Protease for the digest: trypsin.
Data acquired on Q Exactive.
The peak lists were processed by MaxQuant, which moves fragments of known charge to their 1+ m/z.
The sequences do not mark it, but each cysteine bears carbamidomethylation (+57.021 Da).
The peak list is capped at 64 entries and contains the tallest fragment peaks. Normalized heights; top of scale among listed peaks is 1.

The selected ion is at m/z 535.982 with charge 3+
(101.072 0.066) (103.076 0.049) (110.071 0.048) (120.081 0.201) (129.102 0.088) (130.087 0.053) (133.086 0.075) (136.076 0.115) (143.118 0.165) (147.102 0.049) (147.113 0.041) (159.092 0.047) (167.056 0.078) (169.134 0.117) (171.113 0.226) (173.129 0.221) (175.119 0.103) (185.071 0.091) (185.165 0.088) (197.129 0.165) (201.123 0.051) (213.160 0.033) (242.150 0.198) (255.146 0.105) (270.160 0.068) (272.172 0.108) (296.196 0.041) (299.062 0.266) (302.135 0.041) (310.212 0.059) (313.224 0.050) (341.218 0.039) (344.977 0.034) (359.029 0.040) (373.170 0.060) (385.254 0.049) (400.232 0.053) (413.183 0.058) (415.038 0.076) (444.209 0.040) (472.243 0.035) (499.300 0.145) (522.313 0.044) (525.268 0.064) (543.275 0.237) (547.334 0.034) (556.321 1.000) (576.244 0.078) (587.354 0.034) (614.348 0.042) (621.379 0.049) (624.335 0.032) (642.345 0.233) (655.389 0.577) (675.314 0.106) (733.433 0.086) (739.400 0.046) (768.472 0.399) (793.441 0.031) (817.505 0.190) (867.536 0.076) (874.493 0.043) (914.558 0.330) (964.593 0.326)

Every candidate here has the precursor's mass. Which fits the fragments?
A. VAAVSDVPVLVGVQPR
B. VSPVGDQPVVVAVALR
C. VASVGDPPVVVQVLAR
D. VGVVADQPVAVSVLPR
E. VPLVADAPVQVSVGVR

VAAVSDVPVLVGVQPR, option A.

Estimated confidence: secure
Peaks accounted for: 101.072 = imm(Q), 143.118 = a2+, 169.134 = internal VP-CO, 171.113 = b2+, 175.119 = y1+, 185.165 = internal VL-CO, 197.129 = internal VP, 213.160 = internal VL, 242.150 = b3+, 255.146 = y2-NH3+, 272.172 = y2+, 296.196 = internal VPV, 302.135 = internal VSD, 310.212 = internal PVL, 313.224 = a4+, 341.218 = b4+, 373.170 = internal AVSD, 400.232 = y3+, 499.300 = y4+, 525.268 = b6-H2O+, 543.275 = b6+, 556.321 = y5+, 614.348 = a7+, 624.335 = b7-H2O+, 642.345 = b7+, 655.389 = y6+, 739.400 = b8+, 768.472 = y7+, 867.536 = y8+, 964.593 = y9+